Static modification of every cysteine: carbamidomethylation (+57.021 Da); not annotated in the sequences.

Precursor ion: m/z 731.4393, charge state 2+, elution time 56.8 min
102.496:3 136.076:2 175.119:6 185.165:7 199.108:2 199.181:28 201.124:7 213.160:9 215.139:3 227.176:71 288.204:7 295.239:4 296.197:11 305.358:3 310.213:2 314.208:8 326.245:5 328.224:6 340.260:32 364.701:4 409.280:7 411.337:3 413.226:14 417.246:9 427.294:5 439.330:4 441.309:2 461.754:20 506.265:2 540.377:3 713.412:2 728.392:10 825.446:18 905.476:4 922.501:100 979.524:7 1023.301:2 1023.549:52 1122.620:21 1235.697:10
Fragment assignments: {"175.119": "y(1) +R", "288.204": "y(2) +I", "417.246": "y(3) +E", "728.392": "y(6) +PVD", "364.701": "y(6)^2", "825.446": "y(7) +P", "413.226": "y(7)^2", "922.501": "y(8) +P", "461.754": "y(8)^2", "1023.549": "y(9) +T", "1122.620": "y(10) +V", "1235.697": "y(11) +L", "227.176": "b(2) +IL", "340.260": "b(3) +L", "439.330": "b(4) +V", "540.377": "b(5) +T", "905.476": "y(8)-17", "199.181": "a(2)", "411.337": "a(4)", "185.165": "int LV-28", "199.108": "int TP", "201.124": "int VT", "213.160": "int LV", "296.197": "int LVT-18", "314.208": "int LVT", "326.245": "int LLV", "427.294": "int LLVT", "506.265": "int PPPVD"}
Sequences that fit:
- ILLVTPPPVDEIR - 99%
Mods: none | Molecular formula: C68H116N16O19 | Theoretical neutral mass: 1460.8603 Da | Precursor error: +2.6 ppm | Matched intensity: 92% | Bond coverage: 9 of 12 | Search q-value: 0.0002 | Species: Verticillium dahliae | Precursor neutral mass: 1460.864 Da | Residues whose order the peaks leave open: P8-D10

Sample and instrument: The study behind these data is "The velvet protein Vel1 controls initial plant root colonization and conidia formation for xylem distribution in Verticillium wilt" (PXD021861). The analysed material came from Verticillium dahliae JR2. The sample: strain: JR2; material: vegetative mycelium; medium: potato dextrose medium; time: 72 h growth; extract: GFP-Trap affinity pull-down eluate. Proteins were subjected to digestion with trypsin. Instrument: Q Exactive HF; fragmentation: HCD.